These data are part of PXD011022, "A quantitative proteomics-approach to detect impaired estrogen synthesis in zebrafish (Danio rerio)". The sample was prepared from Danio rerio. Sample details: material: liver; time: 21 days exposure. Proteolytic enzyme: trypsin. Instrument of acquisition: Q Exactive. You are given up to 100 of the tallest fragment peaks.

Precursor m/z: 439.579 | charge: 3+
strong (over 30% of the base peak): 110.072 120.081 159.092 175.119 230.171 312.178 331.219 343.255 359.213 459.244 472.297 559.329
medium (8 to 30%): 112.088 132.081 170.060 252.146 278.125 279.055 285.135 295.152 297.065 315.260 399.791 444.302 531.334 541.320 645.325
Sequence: [TMT6plex]-EISLWFHR
Confidence: 99%
Theoretical neutral mass: 1315.7240 Da | From protein: Nucleoside diphosphate kinase (nme4, A0AB40E4T4) | Location: 169-176 | Taxon: Danio rerio | Observed mass: 1315.715 Da
Annotation: {"159.092": "imm W", "359.213": "b_1", "559.329": "b_3", "110.072": "imm H", "175.119": "y_1", "230.171": "tag ion", "472.297": "b_2", "459.244": "y_3", "331.219": "a_1", "120.081": "imm F", "312.178": "y_2", "541.320": "b_3-H2O", "645.325": "y_4", "444.302": "a_2", "285.135": "internal FH", "295.152": "y_2-NH3", "531.334": "a_3", "112.088": "imm R-NH3"}